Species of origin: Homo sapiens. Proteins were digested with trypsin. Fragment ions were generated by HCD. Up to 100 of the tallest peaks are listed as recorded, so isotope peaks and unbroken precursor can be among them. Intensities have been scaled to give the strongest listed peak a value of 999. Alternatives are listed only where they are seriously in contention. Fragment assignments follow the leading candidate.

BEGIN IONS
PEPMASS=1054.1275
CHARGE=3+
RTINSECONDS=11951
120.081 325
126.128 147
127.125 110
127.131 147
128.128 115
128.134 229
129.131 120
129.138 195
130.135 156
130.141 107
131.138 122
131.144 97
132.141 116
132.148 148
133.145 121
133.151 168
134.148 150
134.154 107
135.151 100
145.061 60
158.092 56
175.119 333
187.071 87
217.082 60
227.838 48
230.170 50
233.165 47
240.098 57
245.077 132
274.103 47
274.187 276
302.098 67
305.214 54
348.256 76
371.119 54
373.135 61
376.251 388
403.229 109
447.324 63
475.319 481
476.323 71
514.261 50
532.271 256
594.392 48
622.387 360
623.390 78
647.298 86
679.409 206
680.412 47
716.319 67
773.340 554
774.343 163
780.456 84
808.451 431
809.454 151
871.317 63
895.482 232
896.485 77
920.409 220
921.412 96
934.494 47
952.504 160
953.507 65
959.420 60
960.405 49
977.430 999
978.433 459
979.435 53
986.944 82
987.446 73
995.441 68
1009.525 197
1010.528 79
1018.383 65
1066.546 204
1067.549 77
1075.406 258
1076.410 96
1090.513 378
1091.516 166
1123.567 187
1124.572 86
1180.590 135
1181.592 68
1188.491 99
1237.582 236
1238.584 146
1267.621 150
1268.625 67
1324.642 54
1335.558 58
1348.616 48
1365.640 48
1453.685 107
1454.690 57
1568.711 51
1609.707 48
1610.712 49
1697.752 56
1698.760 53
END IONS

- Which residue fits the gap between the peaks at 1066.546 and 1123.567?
  The separation is 57.021, consistent with glycine (G) at residue mass 57.021.

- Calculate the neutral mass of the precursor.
  Neutral mass: 3159.361 Da; formula: (m/z − 1.00728) × 3.

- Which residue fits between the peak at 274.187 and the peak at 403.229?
  Observed difference: 129.042. Matching residue: glutamate (E). Residue mass: 129.043.

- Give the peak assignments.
  m/z 175.12: y1
m/z 274.19: y2
m/z 403.23: y3
m/z 532.27: y4
m/z 647.30: y5
m/z 871.32: y7
m/z 1018.38: y8
m/z 1075.41: y9
m/z 1188.49: y10
m/z 1335.56: y11
m/z 376.25: b1
m/z 475.32: b2
m/z 622.39: b3
m/z 679.41: b4
m/z 808.45: b5
m/z 895.48: b6
m/z 952.50: b7
m/z 1009.53: b8
m/z 1066.55: b9
m/z 1123.57: b10
m/z 1180.59: b11
m/z 1267.62: b12
m/z 1324.64: b13
m/z 1453.69: b14
m/z 1568.71: b15
m/z 1697.75: b16
m/z 158.09: y1-17
m/z 514.26: y4-18
m/z 716.32: y6-98
m/z 773.34: y7-98
m/z 920.41: y8-98
m/z 977.43: y9-98
m/z 1090.51: y10-98
m/z 1237.58: y11-98
m/z 1365.64: y12-98
m/z 1609.71: y14-98
m/z 934.49: b7-18
m/z 348.26: a1
m/z 447.32: a2
m/z 594.39: a3
m/z 780.46: a5
m/z 145.06: internal-SG
m/z 187.07: internal-GE
m/z 217.08: internal-ES
m/z 245.08: internal-ED
m/z 274.10: internal-GES
m/z 302.10: internal-GED
m/z 373.14: internal-DEQ
m/z 120.08: imm. F
m/z 305.21: intact tag
m/z 126.13: tag reporter
m/z 127.13: tag reporter
m/z 127.13: tag reporter
m/z 128.13: tag reporter
m/z 128.13: tag reporter
m/z 129.13: tag reporter
m/z 129.14: tag reporter
m/z 130.14: tag reporter
m/z 130.14: tag reporter
m/z 131.14: tag reporter
m/z 131.14: tag reporter
m/z 132.14: tag reporter
m/z 132.15: tag reporter
m/z 133.15: tag reporter
m/z 133.15: tag reporter
m/z 134.15: tag reporter
m/z 134.15: tag reporter
m/z 135.15: tag reporter
m/z 476.32: b2 M+1
m/z 623.39: b3 M+1
m/z 680.41: b4 M+1
m/z 774.34: y7-98 M+1
m/z 809.45: b5 M+1
m/z 896.49: b6 M+1
m/z 921.41: y8-98 M+1
m/z 953.51: b7 M+1
m/z 978.43: y9-98 M+1
m/z 979.44: y9-98 M+2
m/z 1010.53: b8 M+1
m/z 1067.55: b9 M+1
m/z 1076.41: y9 M+1
m/z 1091.52: y10-98 M+1
m/z 1124.57: b10 M+1
m/z 1181.59: b11 M+1
m/z 1238.58: y11-98 M+1
m/z 1268.63: b12 M+1
m/z 1454.69: b14 M+1
m/z 1610.71: y14-98 M+1
m/z 1698.76: b16 M+1

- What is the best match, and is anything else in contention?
  [TMTpro]-AVFGESGGGGGSGEDEQFLGFGS[Phospho]DEEVR [99%]